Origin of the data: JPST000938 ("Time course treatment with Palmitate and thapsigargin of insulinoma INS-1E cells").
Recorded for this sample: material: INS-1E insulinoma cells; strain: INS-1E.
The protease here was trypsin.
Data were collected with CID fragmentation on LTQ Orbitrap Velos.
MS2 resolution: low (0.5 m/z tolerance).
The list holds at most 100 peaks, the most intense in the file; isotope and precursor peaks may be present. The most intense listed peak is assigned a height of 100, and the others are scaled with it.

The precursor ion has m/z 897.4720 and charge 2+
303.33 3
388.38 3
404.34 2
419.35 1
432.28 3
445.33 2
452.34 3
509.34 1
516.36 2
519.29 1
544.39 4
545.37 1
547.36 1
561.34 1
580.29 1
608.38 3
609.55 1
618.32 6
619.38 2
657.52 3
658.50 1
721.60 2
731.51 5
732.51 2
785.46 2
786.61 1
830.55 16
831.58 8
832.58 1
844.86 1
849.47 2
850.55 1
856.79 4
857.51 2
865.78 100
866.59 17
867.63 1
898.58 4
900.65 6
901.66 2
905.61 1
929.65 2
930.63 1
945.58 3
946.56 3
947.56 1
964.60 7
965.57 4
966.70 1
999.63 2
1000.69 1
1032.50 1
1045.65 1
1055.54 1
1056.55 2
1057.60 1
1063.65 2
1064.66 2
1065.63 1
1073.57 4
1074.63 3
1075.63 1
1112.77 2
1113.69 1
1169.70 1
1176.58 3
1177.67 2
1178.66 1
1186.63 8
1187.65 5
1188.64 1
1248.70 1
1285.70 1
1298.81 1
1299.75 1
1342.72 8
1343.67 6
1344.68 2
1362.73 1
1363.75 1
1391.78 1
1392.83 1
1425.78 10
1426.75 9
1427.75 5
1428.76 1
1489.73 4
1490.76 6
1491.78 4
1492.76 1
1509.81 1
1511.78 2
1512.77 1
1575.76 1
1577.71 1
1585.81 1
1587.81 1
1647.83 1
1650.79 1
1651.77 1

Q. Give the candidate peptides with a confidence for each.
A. {"[+304.2054]-M[+15.9949]GVIQDVLGEEQR": "99%"}

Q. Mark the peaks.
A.
y2+ 303.33
y3+ 432.28
b1+ 452.34
y4-NH3+ 544.39
y4-NH3+ M+1 545.37
b3+ 608.38
b3+ M+1 609.55
y5+ 618.32
y5+ M+1 619.38
y6+ 731.51
y6+ M+1 732.51
y7+ 830.55
y8+ 945.58
b6+ 964.60
b6+ M+1 965.57
y9-NH3+ 1056.55
y9-NH3+ M+1 1057.60
y9+ 1073.57
y9+ M+1 1074.63
b8+ 1176.58
b8+ M+1 1177.67
y10+ 1186.63
y10+ M+1 1187.65
y12+ 1342.72
y12+ M+1 1343.67
b11+ 1491.78
b11+ M+1 1492.76

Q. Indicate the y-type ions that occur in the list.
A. y2, y3, y5, y6, y7, y8, y9, y10 and y12.

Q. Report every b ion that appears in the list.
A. b1, b3, b6, b8 and b11.